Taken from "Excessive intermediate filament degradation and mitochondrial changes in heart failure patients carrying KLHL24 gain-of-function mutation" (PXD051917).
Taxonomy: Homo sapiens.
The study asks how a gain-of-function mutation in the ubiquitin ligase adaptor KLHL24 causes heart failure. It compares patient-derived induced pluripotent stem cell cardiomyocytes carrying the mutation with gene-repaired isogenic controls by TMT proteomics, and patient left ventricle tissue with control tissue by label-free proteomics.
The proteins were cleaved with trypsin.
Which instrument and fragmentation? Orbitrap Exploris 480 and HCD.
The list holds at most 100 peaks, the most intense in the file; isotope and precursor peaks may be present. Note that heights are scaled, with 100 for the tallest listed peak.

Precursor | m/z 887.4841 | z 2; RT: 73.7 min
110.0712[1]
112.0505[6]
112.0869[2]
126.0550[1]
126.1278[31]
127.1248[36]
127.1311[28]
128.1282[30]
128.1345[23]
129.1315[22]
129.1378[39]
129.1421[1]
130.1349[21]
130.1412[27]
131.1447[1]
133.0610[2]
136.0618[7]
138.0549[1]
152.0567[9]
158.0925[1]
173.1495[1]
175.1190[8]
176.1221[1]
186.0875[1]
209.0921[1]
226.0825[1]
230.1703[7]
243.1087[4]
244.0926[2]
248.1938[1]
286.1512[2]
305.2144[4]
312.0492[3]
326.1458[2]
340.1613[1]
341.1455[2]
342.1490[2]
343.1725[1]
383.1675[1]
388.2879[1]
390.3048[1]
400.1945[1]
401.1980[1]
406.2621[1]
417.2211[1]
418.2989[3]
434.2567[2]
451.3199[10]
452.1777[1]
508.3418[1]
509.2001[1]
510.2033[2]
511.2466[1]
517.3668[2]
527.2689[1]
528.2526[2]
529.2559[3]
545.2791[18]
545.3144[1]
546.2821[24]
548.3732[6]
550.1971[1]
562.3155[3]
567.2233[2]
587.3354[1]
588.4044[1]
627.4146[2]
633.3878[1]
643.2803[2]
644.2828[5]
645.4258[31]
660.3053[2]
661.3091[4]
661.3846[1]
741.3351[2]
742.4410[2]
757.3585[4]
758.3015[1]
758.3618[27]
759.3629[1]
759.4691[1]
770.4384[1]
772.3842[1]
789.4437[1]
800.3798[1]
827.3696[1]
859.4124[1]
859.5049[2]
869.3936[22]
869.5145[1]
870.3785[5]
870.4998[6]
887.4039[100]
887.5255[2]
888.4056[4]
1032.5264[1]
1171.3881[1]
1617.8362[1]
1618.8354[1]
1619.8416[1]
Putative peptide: (+304.21)-EQVQQDFSGK(+304.21) 0.90
Modified residues: a TMTpro tag on the N-terminus and a TMTpro tag on K10
Theoretical neutral mass: 1772.9554 Da
Matched intensity: 43%
Backbone bonds with an ion: 7 of 9
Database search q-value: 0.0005
Source protein: Ankyrin-2 (ANK2, Q01484)
Order taken from the database: Q5-D6, F7-S8
Fragment assignments: tag reporter (126.1278), tag reporter (127.1248), tag reporter (127.1311), tag reporter (128.1282), tag reporter (128.1345), tag reporter (129.1315), tag reporter (129.1378), tag reporter (129.1421), tag reporter (130.1349), tag reporter (130.1412), tag reporter (131.1447), tag ion (305.2144), a1 (406.2621), b1 (434.2567), y1 (451.3199), y2 (508.3418), b2 (562.3155), a3 (633.3878), b3 (661.3846), y4 (742.4410), b4 (789.4437), b6 (1032.5264)